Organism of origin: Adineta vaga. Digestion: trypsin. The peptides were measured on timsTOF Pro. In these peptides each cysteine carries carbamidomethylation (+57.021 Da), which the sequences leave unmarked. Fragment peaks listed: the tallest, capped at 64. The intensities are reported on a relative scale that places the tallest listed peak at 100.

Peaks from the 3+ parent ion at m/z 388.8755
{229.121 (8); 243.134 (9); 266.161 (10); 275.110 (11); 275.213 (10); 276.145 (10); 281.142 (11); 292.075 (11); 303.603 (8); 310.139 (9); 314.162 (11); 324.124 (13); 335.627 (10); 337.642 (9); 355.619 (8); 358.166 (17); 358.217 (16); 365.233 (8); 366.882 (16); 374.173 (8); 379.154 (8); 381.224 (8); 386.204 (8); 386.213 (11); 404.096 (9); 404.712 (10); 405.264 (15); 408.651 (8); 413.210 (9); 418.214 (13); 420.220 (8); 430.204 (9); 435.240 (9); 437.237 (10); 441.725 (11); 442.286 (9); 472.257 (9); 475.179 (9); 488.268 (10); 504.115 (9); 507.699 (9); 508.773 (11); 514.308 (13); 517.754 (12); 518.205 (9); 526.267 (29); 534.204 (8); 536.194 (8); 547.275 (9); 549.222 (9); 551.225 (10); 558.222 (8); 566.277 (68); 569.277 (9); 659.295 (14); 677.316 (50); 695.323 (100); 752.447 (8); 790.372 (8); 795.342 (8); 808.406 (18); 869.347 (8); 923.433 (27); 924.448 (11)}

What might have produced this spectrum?
LKDLEMCKK
Assignment confidence: 99%

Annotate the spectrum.
695.32 is y5, 566.28 is y4, 677.32 is y5-H2O, 526.27 is y8 2+, 923.43 is y7, 808.41 is y6, 418.21 is y3-NH3, 517.75 is y8-NH3 2+, 275.21 is y2, 404.71 is y6 2+, 435.24 is y3, 374.17 is int(LEM), 534.20 is int(LEMC)